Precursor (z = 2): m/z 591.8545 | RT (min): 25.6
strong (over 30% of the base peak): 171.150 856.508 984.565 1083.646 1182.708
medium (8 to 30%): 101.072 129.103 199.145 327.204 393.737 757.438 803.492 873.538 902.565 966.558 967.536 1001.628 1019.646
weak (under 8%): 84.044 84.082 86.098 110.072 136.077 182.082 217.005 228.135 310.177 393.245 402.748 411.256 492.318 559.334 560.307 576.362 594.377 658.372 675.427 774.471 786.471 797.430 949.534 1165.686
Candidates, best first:
1. VVQVYRKKY: confident
Modifications: none | Elemental formula: C56H91N15O13 | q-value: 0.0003 | Neutral mass: 1181.694 Da
Matched peaks:
182.08,y1+
310.18,y2+
594.38,y4+
757.44,y5+
856.51,y6+
984.57,y7+
1083.65,y8+
199.15,b2+
327.20,b3+
873.54,b7+
1001.63,b8+
576.36,y4-H2O+
967.54,y7-NH3+
492.32,b8-H2O++
171.15,a2+
1182.71,precursor+
228.14,internal-VQ
84.04,imm Q-NH3
84.08,imm K-NH3
101.07,imm Q
136.08,imm Y

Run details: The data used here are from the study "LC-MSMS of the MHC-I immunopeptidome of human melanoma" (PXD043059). Organism(s): Homo sapiens. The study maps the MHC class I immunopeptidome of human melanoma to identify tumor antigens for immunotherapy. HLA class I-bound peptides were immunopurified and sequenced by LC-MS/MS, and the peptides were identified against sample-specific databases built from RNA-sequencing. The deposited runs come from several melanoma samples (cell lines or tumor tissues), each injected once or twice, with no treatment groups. Recorded for this sample: extract: MHC class I immunoprecipitated peptides. Prep note: protease digestion skipped. Analysis was carried out on orbitrap.